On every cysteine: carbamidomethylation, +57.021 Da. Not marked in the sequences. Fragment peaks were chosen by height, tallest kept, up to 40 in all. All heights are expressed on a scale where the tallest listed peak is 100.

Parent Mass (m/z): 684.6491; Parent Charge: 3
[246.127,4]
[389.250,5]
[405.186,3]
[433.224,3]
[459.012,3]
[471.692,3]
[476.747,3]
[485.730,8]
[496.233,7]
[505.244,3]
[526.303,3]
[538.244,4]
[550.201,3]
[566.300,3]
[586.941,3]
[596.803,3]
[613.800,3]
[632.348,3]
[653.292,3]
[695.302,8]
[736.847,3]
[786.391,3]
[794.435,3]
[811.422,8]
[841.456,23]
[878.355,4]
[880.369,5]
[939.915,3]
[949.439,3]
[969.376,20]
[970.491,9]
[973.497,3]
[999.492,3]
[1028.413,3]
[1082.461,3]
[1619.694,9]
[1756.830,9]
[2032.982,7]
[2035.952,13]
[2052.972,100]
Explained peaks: 389.250 (y3); 433.224 (b4); 476.747 (y8-H2O²⁺); 526.303 (y4); 613.800 (y10-NH3²⁺); 695.302 (b6); 841.456 (y7); 969.376 (b8); 970.491 (y8); 1082.461 (b9)
Peptide matches:
1. (-17.03)-QLAHMMNCLESEVHTLR (0.90)
Mods: cyclisation to pyroglutamate on the N-terminus
Chemical formula: C85H138N26O27S3
Bond coverage: 7 of 16
Protein match: Carbamoyl-phosphate synthase large subunit (SAMN05444388_10380, A0A1M7DXS4)
Residues: 500-516
Organism: Flavobacterium johnsoniae
Neutral mass: 2050.925 Da
Residues the ladder does not order: Q1-H4, N7-C8, S11-V13, T15-R17

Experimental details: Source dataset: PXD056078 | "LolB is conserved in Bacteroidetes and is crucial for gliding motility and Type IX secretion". Organism of origin: Flavobacterium johnsoniae. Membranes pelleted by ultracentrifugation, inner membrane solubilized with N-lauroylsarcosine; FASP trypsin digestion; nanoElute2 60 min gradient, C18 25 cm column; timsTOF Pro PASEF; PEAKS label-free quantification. The peptides result from digestion with trypsin. The spectra were recorded on timsTOF Pro.